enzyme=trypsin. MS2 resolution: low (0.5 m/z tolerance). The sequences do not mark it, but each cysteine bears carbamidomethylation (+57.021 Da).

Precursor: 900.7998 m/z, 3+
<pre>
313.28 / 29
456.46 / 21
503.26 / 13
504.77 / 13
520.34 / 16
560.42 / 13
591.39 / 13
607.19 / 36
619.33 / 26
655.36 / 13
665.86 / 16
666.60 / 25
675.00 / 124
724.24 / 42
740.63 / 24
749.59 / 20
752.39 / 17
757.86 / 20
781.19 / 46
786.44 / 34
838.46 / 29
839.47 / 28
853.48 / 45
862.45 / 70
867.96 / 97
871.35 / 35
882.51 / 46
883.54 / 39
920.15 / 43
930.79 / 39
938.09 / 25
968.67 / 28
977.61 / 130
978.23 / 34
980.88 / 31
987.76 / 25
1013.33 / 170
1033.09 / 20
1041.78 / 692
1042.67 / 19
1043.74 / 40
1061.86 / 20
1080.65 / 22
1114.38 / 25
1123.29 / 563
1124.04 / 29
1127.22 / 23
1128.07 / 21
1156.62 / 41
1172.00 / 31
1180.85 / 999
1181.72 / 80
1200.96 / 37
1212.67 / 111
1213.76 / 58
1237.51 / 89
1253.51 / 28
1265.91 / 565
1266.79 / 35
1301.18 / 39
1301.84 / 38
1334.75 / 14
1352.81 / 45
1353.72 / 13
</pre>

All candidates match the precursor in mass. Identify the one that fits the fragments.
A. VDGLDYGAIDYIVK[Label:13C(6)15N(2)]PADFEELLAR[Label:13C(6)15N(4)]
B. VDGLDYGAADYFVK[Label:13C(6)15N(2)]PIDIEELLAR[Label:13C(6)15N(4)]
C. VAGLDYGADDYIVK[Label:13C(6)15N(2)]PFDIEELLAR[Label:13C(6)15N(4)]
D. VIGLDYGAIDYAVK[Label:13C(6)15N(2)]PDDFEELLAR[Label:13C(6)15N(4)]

Answer: C (VAGLDYGADDYIVK[Label:13C(6)15N(2)]PFDIEELLAR[Label:13C(6)15N(4)]). b and y ion matches: 3 for A, 9 for B, 23 for C and 4 for D.

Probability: 99%
Peak identities: 456.46 = b5+; 619.33 = b6+; 675.00 = y11++; 740.63 = y6+; 781.19 = y13++; 853.48 = y7+; 867.96 = y23+++; 920.15 = y15++; 977.61 = y16++ or b10+; 1013.33 = y17++; 1041.78 = y18++; 1123.29 = y19++; 1180.85 = y20++; 1212.67 = y10+; 1213.76 = y10+ iso1; 1237.51 = y21++; 1253.51 = b12+; 1265.91 = y22++; 1301.18 = y23++; 1352.81 = b13+; 1353.72 = b13+ iso1